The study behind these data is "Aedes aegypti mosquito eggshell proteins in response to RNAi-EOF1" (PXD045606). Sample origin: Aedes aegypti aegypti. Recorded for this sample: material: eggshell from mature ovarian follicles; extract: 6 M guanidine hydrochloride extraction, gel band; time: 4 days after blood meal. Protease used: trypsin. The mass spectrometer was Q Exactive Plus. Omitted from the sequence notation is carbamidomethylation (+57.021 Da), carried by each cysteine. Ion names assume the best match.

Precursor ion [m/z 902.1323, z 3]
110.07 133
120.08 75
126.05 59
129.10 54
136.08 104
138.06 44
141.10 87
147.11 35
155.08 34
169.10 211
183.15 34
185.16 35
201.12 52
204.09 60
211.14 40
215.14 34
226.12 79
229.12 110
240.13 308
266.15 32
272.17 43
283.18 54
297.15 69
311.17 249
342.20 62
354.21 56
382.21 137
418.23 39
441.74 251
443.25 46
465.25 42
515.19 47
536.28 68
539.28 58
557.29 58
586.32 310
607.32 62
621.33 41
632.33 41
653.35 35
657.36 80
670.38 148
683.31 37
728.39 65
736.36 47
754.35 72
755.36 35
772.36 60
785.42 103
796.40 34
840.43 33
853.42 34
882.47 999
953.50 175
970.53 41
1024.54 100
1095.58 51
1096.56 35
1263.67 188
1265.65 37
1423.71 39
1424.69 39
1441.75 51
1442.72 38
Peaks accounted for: 147.11 = y1+ | 418.23 = y4+ | 586.32 = y6+ | 657.36 = y7+ | 728.39 = y8+ | 785.42 = y9+ | 882.47 = y10+ | 441.74 = y10++ | 953.50 = y11+ | 1024.54 = y12+ | 1095.58 = y13+ | 1263.67 = y15+ | 632.33 = y15++ | 229.12 = b2+ | 342.20 = b3+ | 443.25 = b4+ | 557.29 = b5+ | 670.38 = b6+ | 970.53 = b10+ | 129.10 = y1-H2O+ | 539.28 = b5-H2O+ | 653.35 = b6-NH3+ | 1423.71 = b17-H2O+ | 1424.69 = b17-NH3+ | 201.12 = a2+ | 141.10 = int AP-CO | 155.08 = int PG | 169.10 = int AP | 215.14 = int IT | 226.12 = int APG | 240.13 = int AAP | 297.15 = int GAAP | 311.17 = int AAPA | 382.21 = int PAAAA
Top candidate: DLITNIGSGVGTGGGAAPAAAAPGAAPAAAEK, 99%
Chemical formula: C115H190N34O41; Intensity explained: 74%; Backbone bonds with an ion: 17 of 31; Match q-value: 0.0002; Neutral mass: 2703.375 Da